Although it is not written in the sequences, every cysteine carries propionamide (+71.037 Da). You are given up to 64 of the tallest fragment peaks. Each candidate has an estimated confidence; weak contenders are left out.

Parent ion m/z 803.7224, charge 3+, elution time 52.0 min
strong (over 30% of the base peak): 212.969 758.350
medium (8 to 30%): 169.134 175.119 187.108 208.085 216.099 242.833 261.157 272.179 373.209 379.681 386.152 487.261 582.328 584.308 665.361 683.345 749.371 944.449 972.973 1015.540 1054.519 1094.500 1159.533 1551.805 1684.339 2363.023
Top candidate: SVGQPLTGQGEPVSQWPCNPEK
ID confidence: fairly confident
Modified residues: only the fixed ones
Monoisotopic mass: 2408.1431 Da
Precursor error: +1.0 ppm
Matched intensity: 52%
Cleavages seen: 7 of 21
Peptide ends: one end was not made by the enzyme
Residues the ladder does not order: S1-V2, G3-L6, T7-E11, P12-V13, S14-W16, P17-C18, P20-K22
Assigned peaks: b2 (187.108); SQ internal (216.099); y3 (373.209); y6^2+ (379.681); PCN internal (386.152); y4 (487.261); b6 (582.328); b7-18 (665.361); y6 (758.350); b11 (1054.519); y9 (1159.533)

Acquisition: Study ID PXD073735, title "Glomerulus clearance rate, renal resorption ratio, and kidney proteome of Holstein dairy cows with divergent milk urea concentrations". The sample originates from Bos taurus. Experimental condition: strain: German Holstein; material: kidney cortex and medulla; medium: total mixed ration, 15% crude protein. The sample was digested using trypsin. The measurements were made on Q Exactive HF.